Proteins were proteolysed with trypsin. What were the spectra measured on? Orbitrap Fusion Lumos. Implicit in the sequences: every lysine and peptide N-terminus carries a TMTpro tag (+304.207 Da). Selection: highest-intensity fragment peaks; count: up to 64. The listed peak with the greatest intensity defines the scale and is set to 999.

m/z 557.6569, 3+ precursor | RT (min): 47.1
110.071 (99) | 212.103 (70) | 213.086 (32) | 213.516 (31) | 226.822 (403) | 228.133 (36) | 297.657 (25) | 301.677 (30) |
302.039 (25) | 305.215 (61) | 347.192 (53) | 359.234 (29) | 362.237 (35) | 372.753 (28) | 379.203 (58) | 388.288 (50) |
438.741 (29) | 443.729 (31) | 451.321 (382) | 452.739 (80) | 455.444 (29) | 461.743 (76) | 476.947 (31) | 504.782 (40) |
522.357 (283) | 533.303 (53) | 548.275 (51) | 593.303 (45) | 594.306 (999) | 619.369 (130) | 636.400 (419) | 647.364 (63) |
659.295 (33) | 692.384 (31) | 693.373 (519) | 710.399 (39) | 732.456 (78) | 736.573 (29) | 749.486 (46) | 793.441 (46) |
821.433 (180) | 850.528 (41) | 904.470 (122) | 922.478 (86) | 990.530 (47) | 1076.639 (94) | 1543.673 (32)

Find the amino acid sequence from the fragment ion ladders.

Since the precursor at m/z 557.6569 has charge 3+, its neutral mass is 1669.949 Da.

Here is the y series, read from the C-terminus and starting from water plus a proton (19.018):
y1 451.321: +432.303 = K(+304.21)
y2 522.357: +71.036 = A
y3 636.400: +114.043 = N
y4 749.486: +113.086 = L/I
y5 850.528: +101.042 = T
From the last y ion to the whole peptide (MH+): 820.43 = residues not identified by this step

b series from the N-terminal end, starting value H+ (1.007):
b ion 594.306: +593.299 = possibly C + W, after taking off the terminal +304.21 (order not shown)
b ion 693.373: +99.067 = V
b ion 821.433: +128.060 = Q
b ion 922.478: +101.045 = T

Partial sequence: {593.299}VQTLNAK. I and L are not distinguished.

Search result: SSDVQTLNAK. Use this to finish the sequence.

The gap of 593.299 is (tmtpro)-SSD, calculated 593.298.
Calculated mass 1669.950 Da; observed 1669.949 Da.

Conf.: 0.99
Marked peaks: 451.321 y1, 522.357 y2, 636.400 y3, 749.486 y4, 850.528 y5, 594.306 b3, 693.373 b4, 821.433 b5, 922.478 b6, 619.369 y3-NH3, 732.456 y4-NH3, 904.470 b6-H2O, 793.441 a5, 228.133 int VQ, 305.215 cleaved tag